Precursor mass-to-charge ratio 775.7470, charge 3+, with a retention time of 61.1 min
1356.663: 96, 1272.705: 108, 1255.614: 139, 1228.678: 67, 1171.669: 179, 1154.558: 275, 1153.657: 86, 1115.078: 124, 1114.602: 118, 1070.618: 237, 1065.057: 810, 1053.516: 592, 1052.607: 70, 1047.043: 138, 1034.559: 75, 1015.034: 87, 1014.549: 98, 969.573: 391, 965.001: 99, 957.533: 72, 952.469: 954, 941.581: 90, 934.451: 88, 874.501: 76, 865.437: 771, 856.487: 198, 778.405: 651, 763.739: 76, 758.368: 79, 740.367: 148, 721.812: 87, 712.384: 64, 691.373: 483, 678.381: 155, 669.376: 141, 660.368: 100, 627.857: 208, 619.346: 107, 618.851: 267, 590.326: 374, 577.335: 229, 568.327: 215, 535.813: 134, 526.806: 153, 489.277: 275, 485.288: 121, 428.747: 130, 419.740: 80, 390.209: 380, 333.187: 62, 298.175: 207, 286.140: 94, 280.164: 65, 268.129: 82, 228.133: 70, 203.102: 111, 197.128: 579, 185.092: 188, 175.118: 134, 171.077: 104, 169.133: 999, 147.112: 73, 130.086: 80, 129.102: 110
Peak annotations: y_1 +R 175.118 | y_3 +SA 333.187 | y_4 +G 390.209 | y_5 +V 489.277 | y_6 +T 590.326 | y_7 +T 691.373 | y_8 +S 778.405 | y_9 +S 865.437 | y_10 +S 952.469 | y_11 +T 1053.516 | y_12 +T 1154.558 | y_13 +T 1255.614 | y_14 +T 1356.663 | y_19 2+ 965.001 | y_21 2+ +TV 1065.057 | b_2 +PV 197.128 | b_3 +T 298.175 | b_8 856.487 | b_8 2+ 428.747 | b_9 +I 969.573 | b_9 2+ 485.288 | b_10 +T 1070.618 | b_10 2+ 535.813 | b_11 +T 1171.669 | b_12 +T 1272.705 | y_10-H2O 934.451 | b_3-H2O 280.164 | b_8-H2O 2+ 419.740 | b_10-H2O 1052.607 | b_10-H2O 2+ 526.806 | b_11-H2O 1153.657 | b_11-H2O 2+ 577.335 | b_12-H2O 2+ 627.857 | b_13-H2O 2+ 678.381 | a_2 169.133 | a_9 941.581 | TT-H2O internal 185.092 | TT internal 203.102
Possible identities:
- PVTVTRTTITTTTSSSTTVGSAR | 99%
Monoisotopic mass: 2324.2183 Da | Precursor error: +0.4 ppm | Species: Mus musculus | Measured neutral mass: 2324.219 Da

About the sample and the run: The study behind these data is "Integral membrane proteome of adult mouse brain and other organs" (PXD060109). This one is from Mus musculus. Experimental condition: genotype: wild type; material: lung; extract: integral membrane fraction (carbonate-extracted); time: adult. The digestion used trypsin.